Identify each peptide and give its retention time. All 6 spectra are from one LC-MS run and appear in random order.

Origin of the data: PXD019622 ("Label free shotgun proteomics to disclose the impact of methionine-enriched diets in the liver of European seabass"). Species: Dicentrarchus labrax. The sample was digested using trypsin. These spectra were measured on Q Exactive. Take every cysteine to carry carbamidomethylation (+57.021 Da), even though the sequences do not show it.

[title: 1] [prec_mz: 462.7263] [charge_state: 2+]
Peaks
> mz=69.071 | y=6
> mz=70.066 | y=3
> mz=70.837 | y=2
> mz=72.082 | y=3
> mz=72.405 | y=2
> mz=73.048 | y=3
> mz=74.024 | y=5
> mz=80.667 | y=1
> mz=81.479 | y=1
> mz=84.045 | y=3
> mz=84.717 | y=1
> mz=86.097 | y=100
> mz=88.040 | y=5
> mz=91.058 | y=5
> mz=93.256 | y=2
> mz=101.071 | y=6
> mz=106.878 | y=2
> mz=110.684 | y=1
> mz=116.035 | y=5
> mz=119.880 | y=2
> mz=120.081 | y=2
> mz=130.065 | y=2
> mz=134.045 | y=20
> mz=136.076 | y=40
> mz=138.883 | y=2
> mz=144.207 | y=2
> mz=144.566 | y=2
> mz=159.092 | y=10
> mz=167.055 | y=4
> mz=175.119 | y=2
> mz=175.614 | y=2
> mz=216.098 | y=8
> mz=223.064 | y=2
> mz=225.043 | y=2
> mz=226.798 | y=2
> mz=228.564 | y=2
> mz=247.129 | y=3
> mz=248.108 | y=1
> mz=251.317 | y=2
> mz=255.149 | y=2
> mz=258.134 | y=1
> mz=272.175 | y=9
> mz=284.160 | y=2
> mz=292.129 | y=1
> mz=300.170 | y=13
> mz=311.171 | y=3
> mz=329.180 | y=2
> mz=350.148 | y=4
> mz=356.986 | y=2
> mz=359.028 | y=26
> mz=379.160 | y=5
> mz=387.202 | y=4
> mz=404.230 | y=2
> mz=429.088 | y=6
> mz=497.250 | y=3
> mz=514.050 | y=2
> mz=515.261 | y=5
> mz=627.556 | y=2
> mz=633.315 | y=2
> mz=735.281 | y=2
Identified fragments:
- 86.097: imm L/I
- 136.076: imm Y
- 134.045: y1
- 300.170: b2
- 159.092: imm W
- 272.175: a2
- 216.098: int SQ
- 101.071: imm Q
- 116.035: y1-H2O
- 379.160: int SQY
- 515.261: b4
- 88.040: imm D
- 387.202: b3
- 84.045: imm Q-NH3
- 311.171: int LSQ-H2O
- 497.250: b4-H2O
- 247.129: y2
- 329.180: int LSQ
- 292.129: int QY
Sequences that fit:
1. WLSQYID [secure, 98%]
RT (min): 109.0

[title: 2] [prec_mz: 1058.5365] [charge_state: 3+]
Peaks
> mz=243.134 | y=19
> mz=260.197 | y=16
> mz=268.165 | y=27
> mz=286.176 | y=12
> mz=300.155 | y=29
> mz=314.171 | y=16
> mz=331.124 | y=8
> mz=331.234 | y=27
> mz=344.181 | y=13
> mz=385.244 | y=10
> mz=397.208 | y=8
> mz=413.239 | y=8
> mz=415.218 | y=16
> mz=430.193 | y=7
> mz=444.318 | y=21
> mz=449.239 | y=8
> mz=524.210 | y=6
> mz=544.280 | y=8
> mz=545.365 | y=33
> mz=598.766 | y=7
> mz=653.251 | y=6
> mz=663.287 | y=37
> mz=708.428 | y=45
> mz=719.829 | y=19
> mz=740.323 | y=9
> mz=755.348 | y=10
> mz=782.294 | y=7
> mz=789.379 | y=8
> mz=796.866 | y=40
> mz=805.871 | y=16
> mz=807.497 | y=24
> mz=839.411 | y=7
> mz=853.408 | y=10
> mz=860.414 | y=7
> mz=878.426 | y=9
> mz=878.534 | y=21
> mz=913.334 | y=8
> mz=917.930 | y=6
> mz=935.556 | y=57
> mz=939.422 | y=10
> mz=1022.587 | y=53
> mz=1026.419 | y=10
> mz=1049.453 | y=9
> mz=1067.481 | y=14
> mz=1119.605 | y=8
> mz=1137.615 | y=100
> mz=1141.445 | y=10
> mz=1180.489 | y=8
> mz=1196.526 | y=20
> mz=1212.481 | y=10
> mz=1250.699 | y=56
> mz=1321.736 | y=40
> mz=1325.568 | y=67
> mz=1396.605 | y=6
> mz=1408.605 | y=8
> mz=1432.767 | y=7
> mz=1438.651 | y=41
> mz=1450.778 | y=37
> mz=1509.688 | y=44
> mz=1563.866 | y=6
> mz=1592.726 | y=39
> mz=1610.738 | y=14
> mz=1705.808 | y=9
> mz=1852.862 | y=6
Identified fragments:
- 1137.615: y11
- 1325.568: b11
- 935.556: y9
- 1250.699: y12
- 1022.587: y10
- 708.428: y6
- 1509.688: b13
- 1438.651: b12
- 1321.736: y13
- 796.866: b14-H2O++
- 1592.726: b14-H2O
- 1450.778: y14
- 663.287: b11++
- 545.365: y5
- 300.155: b3
- 268.165: int LAT-H2O
- 331.234: y3
- 807.497: y7
- 444.318: y4
- 878.534: y8
- 1196.526: b10
- 243.134: int EL
- 719.829: b12++
- 415.218: int ELAT
- 260.197: y2
- 805.871: b14++
- 314.171: int ELA
- 1610.738: b14
- 1067.481: b9
- 344.181: int TIE
- 286.176: int LAT
- 939.422: b8
- 755.348: b13++
- 385.244: a4
- 853.408: b15-H2O++
- 1705.808: b15-H2O
- 331.124: int DSGA
- 413.239: b4
- 1119.605: y11-H2O
- 544.280: b5
- 449.239: int YTLA
- 1432.767: y14-H2O
- 598.766: b10++
- 524.210: int EEHQ
- 1563.866: y15
- 917.930: b16-H2O++
- 1852.862: b16
Sequences that fit:
1. LADLMEEHQEELATIEAIDSGAVYTLALK [secure, 99%]
RT (min): 144.6

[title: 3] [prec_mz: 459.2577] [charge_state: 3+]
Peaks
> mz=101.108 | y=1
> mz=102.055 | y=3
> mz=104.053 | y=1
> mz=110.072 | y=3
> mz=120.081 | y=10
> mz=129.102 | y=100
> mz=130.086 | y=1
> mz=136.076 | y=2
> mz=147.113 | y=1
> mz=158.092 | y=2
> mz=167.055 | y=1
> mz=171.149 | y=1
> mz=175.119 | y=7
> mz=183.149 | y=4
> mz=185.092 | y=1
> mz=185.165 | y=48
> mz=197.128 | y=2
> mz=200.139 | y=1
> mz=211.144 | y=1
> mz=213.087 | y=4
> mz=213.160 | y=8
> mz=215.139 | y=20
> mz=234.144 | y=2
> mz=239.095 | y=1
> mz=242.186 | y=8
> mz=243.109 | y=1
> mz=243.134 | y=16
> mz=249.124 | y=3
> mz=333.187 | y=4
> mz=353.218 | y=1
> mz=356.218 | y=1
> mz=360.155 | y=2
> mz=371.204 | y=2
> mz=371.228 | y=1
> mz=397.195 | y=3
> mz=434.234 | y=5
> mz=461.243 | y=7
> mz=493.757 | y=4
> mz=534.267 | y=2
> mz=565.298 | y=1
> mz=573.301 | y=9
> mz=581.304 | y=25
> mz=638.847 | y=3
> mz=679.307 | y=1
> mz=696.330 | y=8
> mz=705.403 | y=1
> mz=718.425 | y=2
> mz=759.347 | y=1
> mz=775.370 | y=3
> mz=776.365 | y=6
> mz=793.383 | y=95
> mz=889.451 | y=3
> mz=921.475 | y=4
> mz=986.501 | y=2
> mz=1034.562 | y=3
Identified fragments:
- 793.383: y7
- 185.165: a2
- 581.304: y5
- 215.139: int IE-CO
- 243.134: int IE
- 120.081: imm F
- 573.301: y10-H2O++
- 242.186: int LK
- 213.160: b2
- 696.330: y6
- 461.243: y8++
- 175.119: y1
- 434.234: y4
- 921.475: y8
- 333.187: y3
- 213.087: int PD
- 397.195: y7++
- 775.370: y7-H2O
- 638.847: y11++
- 249.124: int FT
- 102.055: imm E
- 1034.562: y9
- 360.155: int PDF
- 158.092: y1-NH3
- 356.218: int IEL
- 679.307: y6-NH3
- 101.108: imm K
- 353.218: int ELK-H2O
- 185.092: int PD-CO
- 371.228: int ELK
Sequences that fit:
1. VIELKPDFTSAR [secure, 99%]
RT (min): 61.5

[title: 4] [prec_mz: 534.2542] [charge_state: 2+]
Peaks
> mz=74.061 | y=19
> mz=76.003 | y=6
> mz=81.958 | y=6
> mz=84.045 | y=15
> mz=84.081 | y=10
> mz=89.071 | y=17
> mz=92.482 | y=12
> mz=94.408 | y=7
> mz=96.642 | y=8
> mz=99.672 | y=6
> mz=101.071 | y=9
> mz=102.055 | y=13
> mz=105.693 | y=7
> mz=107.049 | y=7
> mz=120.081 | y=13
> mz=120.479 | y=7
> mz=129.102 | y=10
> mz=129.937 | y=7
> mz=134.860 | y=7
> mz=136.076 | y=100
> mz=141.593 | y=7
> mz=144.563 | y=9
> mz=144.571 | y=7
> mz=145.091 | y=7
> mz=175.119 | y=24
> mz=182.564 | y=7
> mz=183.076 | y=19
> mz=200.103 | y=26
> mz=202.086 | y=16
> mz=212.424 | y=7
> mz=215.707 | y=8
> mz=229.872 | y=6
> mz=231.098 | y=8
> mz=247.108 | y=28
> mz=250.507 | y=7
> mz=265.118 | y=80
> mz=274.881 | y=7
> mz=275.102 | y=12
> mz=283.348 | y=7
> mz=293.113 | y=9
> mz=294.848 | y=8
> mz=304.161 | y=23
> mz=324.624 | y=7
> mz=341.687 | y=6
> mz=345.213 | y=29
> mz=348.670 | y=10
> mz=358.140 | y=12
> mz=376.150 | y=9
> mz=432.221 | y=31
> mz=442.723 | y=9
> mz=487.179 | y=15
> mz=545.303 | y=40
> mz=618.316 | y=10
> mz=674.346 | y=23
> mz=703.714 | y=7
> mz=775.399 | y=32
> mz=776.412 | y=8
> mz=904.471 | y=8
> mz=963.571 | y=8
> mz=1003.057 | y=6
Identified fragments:
- 136.076: imm Y
- 265.118: a2
- 545.303: y4
- 775.399: y6
- 432.221: y3
- 175.119: y1
- 304.161: y2
- 674.346: y5
- 74.061: imm T
- 84.045: imm E-H2O
- 102.055: a1
- 275.102: b2-H2O
- 101.071: imm Q
- 376.150: b3-H2O
- 293.113: b2
- 231.098: int TE
Sequences that fit:
1. EYTELQER [secure, 99%]
RT (min): 30.1

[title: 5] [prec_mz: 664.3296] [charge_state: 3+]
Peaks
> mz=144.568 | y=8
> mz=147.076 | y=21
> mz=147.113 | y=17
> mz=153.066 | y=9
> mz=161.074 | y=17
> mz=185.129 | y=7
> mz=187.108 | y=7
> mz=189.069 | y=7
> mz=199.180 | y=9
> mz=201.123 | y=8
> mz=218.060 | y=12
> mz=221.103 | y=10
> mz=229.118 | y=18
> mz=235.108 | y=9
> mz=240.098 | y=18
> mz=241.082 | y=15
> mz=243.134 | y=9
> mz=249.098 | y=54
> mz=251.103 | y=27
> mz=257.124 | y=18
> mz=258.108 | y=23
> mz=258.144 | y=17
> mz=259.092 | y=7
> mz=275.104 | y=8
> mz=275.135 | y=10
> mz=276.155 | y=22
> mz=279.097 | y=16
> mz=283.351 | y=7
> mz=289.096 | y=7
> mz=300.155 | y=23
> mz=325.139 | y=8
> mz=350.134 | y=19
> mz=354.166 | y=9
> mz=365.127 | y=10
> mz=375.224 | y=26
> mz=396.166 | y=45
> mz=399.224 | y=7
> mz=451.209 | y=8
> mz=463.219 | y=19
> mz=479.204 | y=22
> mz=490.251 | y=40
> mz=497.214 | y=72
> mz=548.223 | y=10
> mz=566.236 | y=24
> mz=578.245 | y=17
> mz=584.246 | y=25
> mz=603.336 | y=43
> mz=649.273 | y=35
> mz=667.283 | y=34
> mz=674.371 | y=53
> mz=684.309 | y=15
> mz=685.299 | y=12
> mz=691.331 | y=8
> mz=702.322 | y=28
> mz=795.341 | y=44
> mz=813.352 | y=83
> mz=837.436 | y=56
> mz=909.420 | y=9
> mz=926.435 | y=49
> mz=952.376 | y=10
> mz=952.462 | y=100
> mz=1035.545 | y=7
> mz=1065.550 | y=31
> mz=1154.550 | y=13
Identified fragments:
- 952.462: y8
- 813.352: b7
- 497.214: b4
- 837.436: y7
- 249.098: b2
- 674.371: y6
- 926.435: b8
- 396.166: b3
- 795.341: b7-H2O
- 603.336: y5
- 490.251: y4
- 667.283: b6-H2O
- 1065.550: y9
- 251.103: int DY-CO
- 375.224: y3
- 584.246: b5
- 566.236: b5-H2O
- 300.155: int ALD
- 276.155: y2
- 479.204: b4-H2O
- 350.134: int DYA
- 463.219: int LDYA
- 229.118: int LD
- 258.144: y2-H2O
- 147.113: y1
- 279.097: int DY
- 1154.550: b10
- 685.299: b6
- 221.103: a2
- 235.108: int YA
- 201.123: int LD-CO
- 185.129: int AL
- 399.224: int ALDV
Sequences that fit:
1. (pyro)-QHFTSTQLLDYALDVEK [secure, 99%]
RT (min): 137.0

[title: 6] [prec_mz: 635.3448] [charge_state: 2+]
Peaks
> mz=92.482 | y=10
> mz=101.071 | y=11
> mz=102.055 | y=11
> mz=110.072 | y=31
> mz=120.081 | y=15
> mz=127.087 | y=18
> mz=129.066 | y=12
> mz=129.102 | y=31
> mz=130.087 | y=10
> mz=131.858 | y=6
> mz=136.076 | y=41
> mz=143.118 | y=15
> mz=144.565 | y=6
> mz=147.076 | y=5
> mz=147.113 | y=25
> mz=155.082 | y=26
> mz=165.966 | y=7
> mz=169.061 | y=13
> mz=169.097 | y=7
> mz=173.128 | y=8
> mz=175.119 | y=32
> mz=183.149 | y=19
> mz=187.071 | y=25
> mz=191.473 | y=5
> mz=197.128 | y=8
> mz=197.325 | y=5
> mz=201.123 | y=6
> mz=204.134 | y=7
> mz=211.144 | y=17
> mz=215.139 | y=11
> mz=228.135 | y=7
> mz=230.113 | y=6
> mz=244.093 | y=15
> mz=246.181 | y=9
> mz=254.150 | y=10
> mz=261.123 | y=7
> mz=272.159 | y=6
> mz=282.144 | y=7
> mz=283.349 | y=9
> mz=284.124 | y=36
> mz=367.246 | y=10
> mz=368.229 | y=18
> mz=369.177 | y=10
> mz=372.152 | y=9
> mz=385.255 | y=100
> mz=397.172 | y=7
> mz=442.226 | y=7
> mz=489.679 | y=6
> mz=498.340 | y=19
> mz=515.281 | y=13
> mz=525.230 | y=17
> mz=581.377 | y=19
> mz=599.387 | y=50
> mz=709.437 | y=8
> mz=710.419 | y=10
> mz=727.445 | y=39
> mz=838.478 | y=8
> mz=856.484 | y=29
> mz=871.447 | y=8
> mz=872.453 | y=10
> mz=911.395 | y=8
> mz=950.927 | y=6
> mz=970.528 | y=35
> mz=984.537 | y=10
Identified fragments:
- 385.255: y3
- 599.387: y5
- 727.445: y6
- 970.528: y8
- 175.119: y1
- 856.484: y7
- 187.071: b2
- 498.340: y4
- 183.149: int IP-CO
- 581.377: y5-H2O
- 368.229: y3-NH3
- 211.144: int IP
- 525.230: b5-H2O
- 244.093: int NE
- 169.061: b2-H2O
- 215.139: int TI
- 101.071: imm Q
- 102.055: a1
- 367.246: y3-H2O
- 710.419: y6-NH3
- 372.152: int NEQ
- 197.128: int TI-H2O
- 709.437: y6-H2O
- 838.478: y7-H2O
- 282.144: b3-H2O
- 397.172: b4-NH3
- 228.135: int IN
- 272.159: a3
- 230.113: int QT
Sequences that fit:
1. EGINEQTIPLR [secure, 99%]
RT (min): 62.1